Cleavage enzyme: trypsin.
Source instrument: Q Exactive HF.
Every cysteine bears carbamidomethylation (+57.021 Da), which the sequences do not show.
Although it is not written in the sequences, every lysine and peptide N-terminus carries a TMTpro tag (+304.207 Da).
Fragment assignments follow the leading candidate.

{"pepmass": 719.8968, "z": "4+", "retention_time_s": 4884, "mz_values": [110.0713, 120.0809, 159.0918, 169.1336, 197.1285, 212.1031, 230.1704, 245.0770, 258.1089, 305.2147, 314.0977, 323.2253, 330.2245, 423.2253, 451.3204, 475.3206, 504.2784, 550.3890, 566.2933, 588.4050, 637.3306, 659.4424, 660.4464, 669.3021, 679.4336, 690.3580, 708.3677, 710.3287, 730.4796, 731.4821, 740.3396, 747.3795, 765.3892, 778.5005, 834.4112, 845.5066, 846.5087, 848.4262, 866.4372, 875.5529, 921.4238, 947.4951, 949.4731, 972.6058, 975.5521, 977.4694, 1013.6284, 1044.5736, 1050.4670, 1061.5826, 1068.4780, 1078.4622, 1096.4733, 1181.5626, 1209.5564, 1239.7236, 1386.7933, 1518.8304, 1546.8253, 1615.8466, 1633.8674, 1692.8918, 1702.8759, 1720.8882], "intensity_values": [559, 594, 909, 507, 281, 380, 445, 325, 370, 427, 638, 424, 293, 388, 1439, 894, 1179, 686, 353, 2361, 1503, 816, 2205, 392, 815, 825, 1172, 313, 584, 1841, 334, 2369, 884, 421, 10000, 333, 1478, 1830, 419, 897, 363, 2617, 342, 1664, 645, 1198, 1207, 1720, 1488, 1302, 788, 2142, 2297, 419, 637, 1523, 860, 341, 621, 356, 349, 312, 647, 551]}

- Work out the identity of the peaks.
  imm. F = 120.0809, tag ion = 305.2147, int. PPVE = 423.2253, y1 = 451.3204, y2 = 550.3890, y3 = 679.4336, y4 = 778.5005, y5 = 875.5529, y6 = 972.6058, b3 = 1013.6284, b5 = 1239.7236, b6 = 1386.7933, a7 = 1518.8304, b7 = 1546.8253, b8-H2O = 1615.8466, b8 = 1633.8674, a9 = 1692.8918, b9-H2O = 1702.8759, b9 = 1720.8882

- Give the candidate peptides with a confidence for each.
    EKFPEFCSSPSPPVEVK | 0.99

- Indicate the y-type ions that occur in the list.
  y1, y2, y3, y4, y5 and y6.

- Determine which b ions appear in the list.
  b3, b5, b6, b7, b8 and b9.

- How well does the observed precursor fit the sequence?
  Theory gives m/z 719.8976; the error is then -1.1 ppm.

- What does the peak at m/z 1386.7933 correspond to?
  That peak, m/z 1386.7933, is b6: the first 6 residues (EKFPEF), charge 1+.